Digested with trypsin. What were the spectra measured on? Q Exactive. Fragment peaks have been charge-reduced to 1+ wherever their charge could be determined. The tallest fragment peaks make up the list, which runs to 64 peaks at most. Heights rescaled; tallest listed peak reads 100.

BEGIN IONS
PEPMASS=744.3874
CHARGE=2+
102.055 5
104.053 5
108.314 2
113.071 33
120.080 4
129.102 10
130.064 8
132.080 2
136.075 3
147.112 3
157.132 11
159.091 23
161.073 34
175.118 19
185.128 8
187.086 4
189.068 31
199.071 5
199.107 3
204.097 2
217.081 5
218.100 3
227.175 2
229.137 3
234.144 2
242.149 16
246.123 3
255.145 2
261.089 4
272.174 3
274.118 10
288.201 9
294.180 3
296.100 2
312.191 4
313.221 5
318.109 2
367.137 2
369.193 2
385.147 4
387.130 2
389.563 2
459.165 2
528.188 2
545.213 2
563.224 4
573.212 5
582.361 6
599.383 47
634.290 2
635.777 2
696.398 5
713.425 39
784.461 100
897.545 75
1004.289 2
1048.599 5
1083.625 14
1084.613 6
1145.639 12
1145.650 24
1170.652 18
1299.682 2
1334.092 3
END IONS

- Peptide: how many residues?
  Its length is 13 residues.

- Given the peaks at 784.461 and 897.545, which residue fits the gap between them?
  The step is 113.084; leucine or isoleucine (L/I) has residue mass 113.084 and matches it.

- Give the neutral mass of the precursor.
  Using (m/z − 1.00728) × 2, the mass is 1486.760 Da.

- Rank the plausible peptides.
  * GMESWLANPTLLR [99%]

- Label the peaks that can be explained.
  175.118 y1 +R, 288.201 y2 +L, 599.383 y5 +PTL, 713.425 y6 +N, 784.461 y7 +A, 897.545 y8 +L, 1083.625 y9 +W, 1170.652 y10 +S, 189.068 b2 +GM, 318.109 b3 +E, 582.361 y5-NH3, 696.398 y6-NH3, 387.130 b4-H2O, 573.212 b5-H2O, 161.073 a2, 157.132 internal-LA-CO, 185.128 internal-LA, 199.071 internal-ES-H2O, 199.107 internal-PT, 217.081 internal-ES, 227.175 internal-LL, 246.123 internal-SW-CO, 261.089 internal-ME, 274.118 internal-SW, 294.180 internal-PTL-H2O, 312.191 internal-PTL, 102.055 imm E, 104.053 imm M, 159.091 imm W